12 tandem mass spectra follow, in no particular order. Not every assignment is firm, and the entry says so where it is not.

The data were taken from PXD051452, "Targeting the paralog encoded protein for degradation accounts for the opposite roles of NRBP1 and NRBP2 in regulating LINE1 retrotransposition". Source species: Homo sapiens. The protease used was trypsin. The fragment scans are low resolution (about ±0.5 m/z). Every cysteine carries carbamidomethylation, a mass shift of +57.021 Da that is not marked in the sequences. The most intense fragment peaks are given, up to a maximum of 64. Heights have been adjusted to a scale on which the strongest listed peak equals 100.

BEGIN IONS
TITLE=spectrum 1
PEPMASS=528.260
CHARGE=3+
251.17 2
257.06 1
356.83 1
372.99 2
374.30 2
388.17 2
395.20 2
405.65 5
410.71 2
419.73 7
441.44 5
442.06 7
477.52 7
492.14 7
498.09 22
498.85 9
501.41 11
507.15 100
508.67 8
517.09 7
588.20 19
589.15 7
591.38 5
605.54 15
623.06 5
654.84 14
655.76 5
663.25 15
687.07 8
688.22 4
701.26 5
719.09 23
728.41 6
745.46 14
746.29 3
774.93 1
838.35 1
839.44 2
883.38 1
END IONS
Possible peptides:
1) (+26)-RM(ox)EELHNQEVQK (confidence 85%)
Backbone bonds with an ion: 6 of 11
Fragment annotation: 410.71 [b6-18^2+]; 419.73 [b6^2+]; 498.09 [y8^2+]; 588.20 [b4]; 589.15 [b4 isotope]; 605.54 [b9^2+]; 654.84 [b10^2+]; 701.26 [b5]; 719.09 [b11^2+]; 745.46 [y6]; 746.29 [y6 isotope]; 838.35 [b6]

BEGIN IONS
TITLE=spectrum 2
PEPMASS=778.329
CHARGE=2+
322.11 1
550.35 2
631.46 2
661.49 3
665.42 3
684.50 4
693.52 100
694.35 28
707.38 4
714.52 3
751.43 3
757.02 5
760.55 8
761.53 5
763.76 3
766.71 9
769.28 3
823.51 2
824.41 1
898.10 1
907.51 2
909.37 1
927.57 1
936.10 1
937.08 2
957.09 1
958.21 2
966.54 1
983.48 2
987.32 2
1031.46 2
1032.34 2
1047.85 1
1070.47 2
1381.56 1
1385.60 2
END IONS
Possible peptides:
1) GLPW(diox)SCSADEVM(ox)R (confidence 85%)
Backbone bonds with an ion: 6 of 12
Fragment annotation: 550.35 [y4]; 665.42 [y5]; 684.50 [y11-18^2+]; 693.52 [y11^2+]; 769.28 [precursor-18^2+]; 823.51 [y7]; 824.41 [y7 isotope]; 983.48 [y8]; 1070.47 [y9]

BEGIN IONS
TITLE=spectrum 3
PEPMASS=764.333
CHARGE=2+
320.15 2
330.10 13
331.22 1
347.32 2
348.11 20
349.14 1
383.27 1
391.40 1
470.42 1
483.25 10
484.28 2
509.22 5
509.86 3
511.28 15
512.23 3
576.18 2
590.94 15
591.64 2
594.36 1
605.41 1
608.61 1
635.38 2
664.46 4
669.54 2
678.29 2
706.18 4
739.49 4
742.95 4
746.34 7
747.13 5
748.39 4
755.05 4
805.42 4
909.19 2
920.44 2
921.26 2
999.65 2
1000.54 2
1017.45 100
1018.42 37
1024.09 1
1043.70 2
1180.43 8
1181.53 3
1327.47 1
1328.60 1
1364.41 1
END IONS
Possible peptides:
1) (+26)-SSFYPDGGDQETAK (confidence 85%)
Backbone bonds with an ion: 7 of 13
Fragment annotation: 330.10 [b3-18]; 348.11 [b3]; 483.25 [a4]; 509.22 [y10^2+]; 511.28 [b4]; 512.23 [b4 isotope]; 576.18 [y5]; 590.94 [y11^2+]; 664.46 [y12^2+]; 748.39 [y7]; 805.42 [y8]; 920.44 [y9]; 921.26 [y9 isotope]; 1017.45 [y10]; 1018.42 [y10 isotope]; 1180.43 [y11]

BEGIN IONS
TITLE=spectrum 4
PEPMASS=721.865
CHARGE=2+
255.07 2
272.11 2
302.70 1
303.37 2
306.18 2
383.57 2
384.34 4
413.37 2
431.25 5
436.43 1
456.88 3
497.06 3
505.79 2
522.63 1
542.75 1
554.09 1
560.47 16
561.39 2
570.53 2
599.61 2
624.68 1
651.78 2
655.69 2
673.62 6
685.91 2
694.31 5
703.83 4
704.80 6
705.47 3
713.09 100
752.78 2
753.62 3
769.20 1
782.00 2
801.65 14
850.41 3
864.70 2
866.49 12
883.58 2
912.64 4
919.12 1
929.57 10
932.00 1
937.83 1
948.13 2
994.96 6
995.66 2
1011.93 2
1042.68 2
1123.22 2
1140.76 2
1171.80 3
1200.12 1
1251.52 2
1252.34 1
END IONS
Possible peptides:
1) QE(me)ELQQLEQQR (confidence 85%)
Backbone bonds with an ion: 7 of 10
Fragment annotation: 303.37 [y2]; 384.34 [b3-17]; 431.25 [y3]; 560.47 [y4]; 561.39 [y4 isotope]; 673.62 [y5]; 713.09 [precursor-18^2+]; 753.62 [b6-17]; 801.65 [y6]; 866.49 [b7-17]; 883.58 [b7]; 912.64 [y7-17]; 929.57 [y7]; 995.66 [b8-17]; 1140.76 [b9]; 1171.80 [y9]

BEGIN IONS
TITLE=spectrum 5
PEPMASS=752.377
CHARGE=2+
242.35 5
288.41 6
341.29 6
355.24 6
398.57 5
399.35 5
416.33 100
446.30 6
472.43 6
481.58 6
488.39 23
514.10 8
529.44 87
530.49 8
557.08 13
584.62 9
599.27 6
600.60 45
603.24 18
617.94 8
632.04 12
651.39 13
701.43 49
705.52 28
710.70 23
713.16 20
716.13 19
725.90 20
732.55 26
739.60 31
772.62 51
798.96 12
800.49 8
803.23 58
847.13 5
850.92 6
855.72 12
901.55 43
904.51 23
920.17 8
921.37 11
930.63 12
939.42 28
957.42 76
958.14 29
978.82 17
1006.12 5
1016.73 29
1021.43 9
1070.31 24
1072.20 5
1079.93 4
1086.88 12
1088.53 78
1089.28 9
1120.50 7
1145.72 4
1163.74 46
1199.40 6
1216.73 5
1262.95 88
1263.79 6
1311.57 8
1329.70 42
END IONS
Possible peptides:
1) (+26)-SQVM(ox)DEATALQLR (confidence 90%)
Backbone bonds with an ion: 11 of 12
Fragment annotation: 242.35 [b2]; 288.41 [y2]; 341.29 [b3]; 398.57 [y3-18]; 416.33 [y3]; 488.39 [b4]; 529.44 [y4]; 530.49 [y4 isotope]; 600.60 [y5]; 603.24 [b5]; 632.04 [y11^2+]; 701.43 [y6]; 732.55 [b6]; 772.62 [y7]; 803.23 [b7]; 901.55 [y8]; 904.51 [b8]; 1016.73 [y9]; 1088.53 [b10]; 1145.72 [y10-18]; 1163.74 [y10]; 1216.73 [b11]; 1262.95 [y11]; 1263.79 [y11 isotope]; 1311.57 [b12-18]; 1329.70 [b12]

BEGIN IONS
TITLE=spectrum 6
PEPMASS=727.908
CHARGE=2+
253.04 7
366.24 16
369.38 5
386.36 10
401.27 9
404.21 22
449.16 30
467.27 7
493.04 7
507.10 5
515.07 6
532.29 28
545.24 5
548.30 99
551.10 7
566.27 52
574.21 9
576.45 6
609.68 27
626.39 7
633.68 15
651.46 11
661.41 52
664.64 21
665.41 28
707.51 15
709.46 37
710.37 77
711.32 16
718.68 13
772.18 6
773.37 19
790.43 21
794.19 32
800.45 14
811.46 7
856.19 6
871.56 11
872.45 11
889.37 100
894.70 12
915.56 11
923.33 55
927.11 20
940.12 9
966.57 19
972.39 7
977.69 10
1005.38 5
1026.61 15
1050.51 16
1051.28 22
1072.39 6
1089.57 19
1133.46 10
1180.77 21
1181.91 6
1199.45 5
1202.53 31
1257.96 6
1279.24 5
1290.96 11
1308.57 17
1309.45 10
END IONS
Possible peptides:
1) (+26)-IIITVVEEQEQK (confidence 90%)
Backbone bonds with an ion: 10 of 11
Fragment annotation: 253.04 [b2]; 366.24 [b3]; 404.21 [y3]; 449.16 [b4-18]; 467.27 [b4]; 515.07 [y4-17]; 532.29 [y4]; 545.24 [y9^2+]; 548.30 [b5-18]; 566.27 [b5]; 661.41 [y5]; 665.41 [b6]; 718.68 [precursor-18^2+]; 772.18 [y6-18]; 773.37 [y6-17]; 790.43 [y6]; 794.19 [b7]; 889.37 [y7]; 923.33 [b8]; 1072.39 [y9-17]; 1089.57 [y9]; 1180.77 [b10]; 1181.91 [b10 isotope]; 1202.53 [y10]; 1308.57 [b11]; 1309.45 [b11 isotope]

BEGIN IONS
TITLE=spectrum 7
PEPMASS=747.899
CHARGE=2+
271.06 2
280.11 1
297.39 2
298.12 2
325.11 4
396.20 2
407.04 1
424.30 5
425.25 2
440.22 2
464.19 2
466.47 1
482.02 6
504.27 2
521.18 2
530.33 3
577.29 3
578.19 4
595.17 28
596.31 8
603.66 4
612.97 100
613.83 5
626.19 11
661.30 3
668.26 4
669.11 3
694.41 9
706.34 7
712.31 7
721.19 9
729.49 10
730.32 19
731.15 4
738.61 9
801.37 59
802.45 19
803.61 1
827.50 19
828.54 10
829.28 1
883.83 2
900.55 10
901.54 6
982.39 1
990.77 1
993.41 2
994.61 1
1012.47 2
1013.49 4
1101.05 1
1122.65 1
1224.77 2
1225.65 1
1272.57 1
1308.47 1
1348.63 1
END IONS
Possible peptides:
1) (+26)-EDPNLVPSISNKR (confidence 80%)
Fragment annotation: 464.19 [b4-18]; 482.02 [b4]; 577.29 [b5-18]; 578.19 [b5-17]; 595.17 [b5]; 596.31 [b5 isotope]; 612.97 [y11^2+]; 694.41 [b6]; 738.61 [precursor-18^2+]; 801.37 [y7]; 802.45 [y7 isotope]; 900.55 [y8]; 901.54 [y8 isotope]; 1013.49 [y9]; 1224.77 [y11]; 1225.65 [y11 isotope]

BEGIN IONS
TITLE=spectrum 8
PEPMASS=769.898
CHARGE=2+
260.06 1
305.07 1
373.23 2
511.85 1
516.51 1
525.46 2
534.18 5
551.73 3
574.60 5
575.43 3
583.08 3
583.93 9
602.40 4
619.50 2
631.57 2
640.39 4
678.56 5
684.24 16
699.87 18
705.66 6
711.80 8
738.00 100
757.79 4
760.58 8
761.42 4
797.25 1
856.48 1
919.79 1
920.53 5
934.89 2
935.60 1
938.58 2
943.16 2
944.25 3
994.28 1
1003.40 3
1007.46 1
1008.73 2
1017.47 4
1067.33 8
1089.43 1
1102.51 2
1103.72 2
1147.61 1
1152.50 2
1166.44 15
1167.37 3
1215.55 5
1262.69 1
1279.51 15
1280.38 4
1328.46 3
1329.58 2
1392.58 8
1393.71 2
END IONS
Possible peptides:
1) RTEM(ox)ENE(me)FVLIK (confidence 50%)
2) RTEM(ox)E(me)NEFVLIK (confidence 35%)
Localization is not certain.
Fragment annotation (best match): 373.23 [y3]; 534.18 [b4]; 583.93 [b9^2+]; 602.40 [y5-17]; 1067.33 [b8]; 1152.50 [y9]; 1166.44 [b9]; 1167.37 [b9 isotope]; 1279.51 [b10]; 1280.38 [b10 isotope]; 1392.58 [b11]; 1393.71 [b11 isotope]

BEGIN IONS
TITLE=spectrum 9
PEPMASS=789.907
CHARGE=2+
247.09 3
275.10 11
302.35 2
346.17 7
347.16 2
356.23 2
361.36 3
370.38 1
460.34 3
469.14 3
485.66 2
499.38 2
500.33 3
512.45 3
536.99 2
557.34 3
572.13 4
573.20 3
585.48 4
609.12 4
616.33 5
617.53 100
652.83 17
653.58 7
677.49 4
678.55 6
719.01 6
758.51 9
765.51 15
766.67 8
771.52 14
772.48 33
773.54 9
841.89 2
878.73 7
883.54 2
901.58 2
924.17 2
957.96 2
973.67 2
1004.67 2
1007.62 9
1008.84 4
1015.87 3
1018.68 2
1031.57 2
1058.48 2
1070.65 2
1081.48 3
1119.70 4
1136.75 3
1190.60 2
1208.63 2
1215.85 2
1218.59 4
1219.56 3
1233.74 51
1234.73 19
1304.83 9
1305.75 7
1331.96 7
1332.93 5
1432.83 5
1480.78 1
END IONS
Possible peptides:
1) (+26)-TFAPEEISAM(ox)VLTK (confidence 85%)
Backbone bonds with an ion: 11 of 13
Fragment annotation: 275.10 [b2]; 346.17 [b3]; 361.36 [y3]; 460.34 [y4]; 617.53 [y11^2+]; 652.83 [y12^2+]; 678.55 [y6]; 765.51 [y7]; 766.67 [y7 isotope]; 878.73 [y8]; 883.54 [b8-18]; 901.58 [b8]; 1007.62 [y9]; 1136.75 [y10]; 1190.60 [a11]; 1218.59 [b11]; 1219.56 [b11 isotope]; 1233.74 [y11]; 1234.73 [y11 isotope]; 1304.83 [y12]; 1305.75 [y12 isotope]; 1331.96 [b12]; 1332.93 [b12 isotope]; 1432.83 [b13]

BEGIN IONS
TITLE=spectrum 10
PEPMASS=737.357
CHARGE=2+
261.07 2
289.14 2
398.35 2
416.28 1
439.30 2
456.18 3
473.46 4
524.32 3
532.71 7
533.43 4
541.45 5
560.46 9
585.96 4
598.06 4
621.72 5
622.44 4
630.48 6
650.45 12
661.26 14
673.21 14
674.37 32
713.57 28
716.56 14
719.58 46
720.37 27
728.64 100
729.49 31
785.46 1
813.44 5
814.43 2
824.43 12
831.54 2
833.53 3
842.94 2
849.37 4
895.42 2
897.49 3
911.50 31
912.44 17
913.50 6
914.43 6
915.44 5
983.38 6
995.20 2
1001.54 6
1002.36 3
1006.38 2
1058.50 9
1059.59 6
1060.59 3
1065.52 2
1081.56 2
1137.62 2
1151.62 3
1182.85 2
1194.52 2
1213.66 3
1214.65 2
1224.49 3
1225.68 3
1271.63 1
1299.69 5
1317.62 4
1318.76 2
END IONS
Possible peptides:
1) AFSSR(me)SYTSGPGSR (confidence 85%)
Backbone bonds with an ion: 8 of 13
Fragment annotation: 416.28 [y4]; 473.46 [y5]; 541.45 [y10^2+]; 560.46 [y6]; 622.44 [a6]; 650.45 [b6]; 661.26 [y7]; 728.64 [precursor-18^2+]; 813.44 [b7]; 814.43 [b7 isotope]; 824.43 [y8]; 897.49 [b8-17]; 911.50 [y9]; 912.44 [y9 isotope]; 914.43 [b8]; 915.44 [b8 isotope]; 983.38 [b9-18]; 1001.54 [b9]; 1002.36 [b9 isotope]; 1058.50 [b10]; 1059.59 [b10 isotope]; 1137.62 [b11-18]; 1151.62 [y11-17]; 1194.52 [b12-18]; 1299.69 [b13]

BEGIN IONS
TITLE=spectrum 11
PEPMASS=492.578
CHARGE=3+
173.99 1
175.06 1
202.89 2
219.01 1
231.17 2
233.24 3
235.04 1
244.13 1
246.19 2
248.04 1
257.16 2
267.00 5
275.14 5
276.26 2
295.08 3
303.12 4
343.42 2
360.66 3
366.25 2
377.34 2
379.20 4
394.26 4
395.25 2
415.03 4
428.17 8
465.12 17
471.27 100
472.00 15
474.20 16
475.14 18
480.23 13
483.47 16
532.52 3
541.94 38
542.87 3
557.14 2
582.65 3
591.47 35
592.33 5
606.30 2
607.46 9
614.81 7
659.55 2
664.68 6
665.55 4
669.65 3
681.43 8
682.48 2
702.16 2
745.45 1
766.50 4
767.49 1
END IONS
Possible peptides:
1) M(ox)FVGGLSW(kyn)DTSKK (confidence 65%)
Fragment annotation: 275.14 [y2]; 295.08 [b2]; 394.26 [b3]; 428.17 [y7^2+]; 480.23 [a5]; 541.94 [y10^2+]; 591.47 [y11^2+]

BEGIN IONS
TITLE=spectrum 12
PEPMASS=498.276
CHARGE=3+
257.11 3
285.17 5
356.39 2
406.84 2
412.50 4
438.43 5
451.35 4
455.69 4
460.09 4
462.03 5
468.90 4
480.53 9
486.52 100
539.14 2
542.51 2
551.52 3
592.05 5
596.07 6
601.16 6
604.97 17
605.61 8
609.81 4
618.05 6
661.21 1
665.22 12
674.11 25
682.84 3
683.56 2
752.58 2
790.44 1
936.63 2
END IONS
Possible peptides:
1) (+26)-EESGKPGAHVTVKK (confidence 35%)
Fragment annotation: 285.17 [b2]; 451.35 [b9-18^2+]; 468.90 [y9^2+]; 604.97 [y12^2+]; 609.81 [b12^2+]; 665.22 [b13-18^2+ or b13-17^2+]; 674.11 [b13^2+]; 936.63 [y9]